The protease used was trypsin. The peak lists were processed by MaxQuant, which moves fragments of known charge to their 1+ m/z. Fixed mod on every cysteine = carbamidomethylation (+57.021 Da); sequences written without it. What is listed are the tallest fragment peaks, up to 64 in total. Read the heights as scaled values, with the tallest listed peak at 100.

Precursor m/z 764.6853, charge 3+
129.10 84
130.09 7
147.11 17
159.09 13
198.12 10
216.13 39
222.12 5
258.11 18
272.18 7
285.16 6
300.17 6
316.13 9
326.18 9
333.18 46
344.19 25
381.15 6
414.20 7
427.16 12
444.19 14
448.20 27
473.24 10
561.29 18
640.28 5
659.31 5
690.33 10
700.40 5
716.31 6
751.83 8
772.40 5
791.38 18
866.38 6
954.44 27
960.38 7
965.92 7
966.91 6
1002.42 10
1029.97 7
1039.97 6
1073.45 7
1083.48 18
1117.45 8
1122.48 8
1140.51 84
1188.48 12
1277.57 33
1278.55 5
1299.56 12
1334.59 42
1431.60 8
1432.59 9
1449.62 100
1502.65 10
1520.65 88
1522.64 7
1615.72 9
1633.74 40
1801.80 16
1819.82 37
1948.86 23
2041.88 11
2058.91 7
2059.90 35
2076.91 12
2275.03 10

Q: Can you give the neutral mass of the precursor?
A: Using (m/z − 1.00728) × 3, the mass is 2291.034 Da.

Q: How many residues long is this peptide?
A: 20 residues in total.

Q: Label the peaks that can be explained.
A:
y1 +K 147.11
y3 +GE 333.18
y4 +D 448.20
y5 +I 561.29
y6 +E 690.33
y7 +T 791.38
y8 +Y 954.44
y9 +E 1083.48
y10 +G 1140.51
y11 +H 1277.57
y12 +G 1334.59
y13 +N(deam) 1449.62
y14 +A 1520.65
y15 +L 1633.74
y16 +W 1819.82
y17 +E 1948.86
y18 +Q 2076.91
b2 +SK 216.13
b3 +Q 344.19
b4 +E 473.24
b5 +W 659.31
b6 +L 772.40
y1-H2O 129.10
y1-NH3 130.09
y10-H2O 1122.48
y13-H2O 1431.60
y13-NH3 1432.59
y13-H2O++ 716.31
y14-H2O 1502.65
y14-H2O++ 751.83
y15-H2O 1615.72
y16-H2O 1801.80
y17-H2O++ 965.92
y18-H2O 2058.91
y18-NH3 2059.90
b2-H2O 198.12
b3-H2O 326.18
int(QE) 258.11
int(WL-CO) 272.18
int(WL) 300.17
int(EW) 316.13
int(AN(deam)GH) 381.15
int(QEW) 444.19
W immonium 159.09

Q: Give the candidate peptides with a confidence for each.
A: {"SKQEWLAN(deam)GHGEYTEIDGEK": "95%"}